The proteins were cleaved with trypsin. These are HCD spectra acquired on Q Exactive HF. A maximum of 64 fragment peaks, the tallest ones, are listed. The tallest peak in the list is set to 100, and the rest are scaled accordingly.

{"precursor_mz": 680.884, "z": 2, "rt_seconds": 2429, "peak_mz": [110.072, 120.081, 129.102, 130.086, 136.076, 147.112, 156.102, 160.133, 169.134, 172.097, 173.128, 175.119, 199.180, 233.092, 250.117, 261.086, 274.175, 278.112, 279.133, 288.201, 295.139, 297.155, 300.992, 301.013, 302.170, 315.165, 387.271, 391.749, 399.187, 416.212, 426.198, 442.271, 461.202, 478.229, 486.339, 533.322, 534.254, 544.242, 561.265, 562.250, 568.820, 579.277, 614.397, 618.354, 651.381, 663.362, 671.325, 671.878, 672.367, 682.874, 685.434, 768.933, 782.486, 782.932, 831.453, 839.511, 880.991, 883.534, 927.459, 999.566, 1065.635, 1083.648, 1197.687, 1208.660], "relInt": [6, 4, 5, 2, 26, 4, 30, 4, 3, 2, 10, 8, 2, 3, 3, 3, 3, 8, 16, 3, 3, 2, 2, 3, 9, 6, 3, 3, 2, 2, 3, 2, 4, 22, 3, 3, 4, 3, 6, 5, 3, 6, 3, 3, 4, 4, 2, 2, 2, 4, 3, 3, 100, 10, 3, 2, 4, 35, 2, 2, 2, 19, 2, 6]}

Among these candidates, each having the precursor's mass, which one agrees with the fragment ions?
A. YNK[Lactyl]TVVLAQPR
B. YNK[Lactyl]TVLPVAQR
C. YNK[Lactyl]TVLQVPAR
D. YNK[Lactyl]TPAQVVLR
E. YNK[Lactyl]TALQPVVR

The answer is D. Counting the matched b and y ions gives 10 for A, 10 for B, 10 for C, 15 for D and 10 for E.

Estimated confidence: 90%
Marked peaks: 782.49 = y7, 883.53 = y8, 136.08 = immonium Y, 478.23 = b3, 1083.65 = y9, 302.17 = K[Lactyl]T internal, 278.11 = b2, 175.12 = y1, 315.17 = NK[Lactyl] internal, 579.28 = b4, 561.27 = b4-H2O, 562.25 = b4-NH3, 461.20 = b3-NH3, 261.09 = b2-NH3, 391.75 = y7^2, 685.43 = y6, 288.20 = y2, 274.18 = K[Lactyl]T-CO internal, 387.27 = y3, 486.34 = y4, 614.40 = y5, 533.32 = y9-H2O^2, 250.12 = a2, 416.21 = NK[Lactyl]T internal, 297.16 = PAQ internal, 1197.69 = y10, 671.88 = prec-H2O^2, 672.37 = prec-NH3^2, 1065.64 = y9-H2O, 442.27 = y8^2